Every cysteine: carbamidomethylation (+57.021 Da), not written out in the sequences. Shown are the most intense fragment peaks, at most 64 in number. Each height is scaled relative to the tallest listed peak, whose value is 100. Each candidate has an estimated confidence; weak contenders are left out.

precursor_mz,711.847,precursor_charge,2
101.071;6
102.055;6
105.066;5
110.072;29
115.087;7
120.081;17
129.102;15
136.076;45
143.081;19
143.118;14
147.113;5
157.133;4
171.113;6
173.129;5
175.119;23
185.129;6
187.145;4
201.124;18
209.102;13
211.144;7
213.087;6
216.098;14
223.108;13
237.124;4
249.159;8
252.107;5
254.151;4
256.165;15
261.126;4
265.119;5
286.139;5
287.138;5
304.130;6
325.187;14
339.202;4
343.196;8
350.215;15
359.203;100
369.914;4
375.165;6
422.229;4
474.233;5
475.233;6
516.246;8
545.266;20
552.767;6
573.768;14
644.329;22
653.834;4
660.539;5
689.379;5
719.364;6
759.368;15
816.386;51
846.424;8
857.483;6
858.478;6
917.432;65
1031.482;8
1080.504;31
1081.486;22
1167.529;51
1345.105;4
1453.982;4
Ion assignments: 175.12 y1; 359.20 y3; 474.23 y4; 545.27 y5; 644.33 y6; 759.37 y7; 816.39 y8; 917.43 y9; 1080.50 y10; 1167.53 y11; 143.08 b2; 256.17 b3; 343.20 b4; 325.19 b4-H2O; 115.09 a2; 143.12 int VA-CO; 157.13 int AI-CO; 171.11 int VA; 173.13 int IS-CO; 185.13 int AI; 201.12 int IS; 213.09 int DP; 237.12 int YT-CO; 265.12 int YT; 286.14 int DVA; 136.08 Imm-Y
Proposed peptides:
  AAISYTGDVADPSR: firm
Modifications: none
Elemental formula: C60H95N17O23
Monoisotopic mass: 1421.6787 Da
Backbone bonds with an ion: 11 of 13
Protein: Pyruvate carboxylase, mitochondrial (PC, P11498)
Position in protein: 702-715
Taxon: Homo sapiens
Neutral mass: 1421.679 Da
Order not shown by the fragments: P12-S13

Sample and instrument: This sample is of Homo sapiens origin. Sample conditions: method: Q Exactive, LC-MS/MS. Ion dissociation was performed by HCD.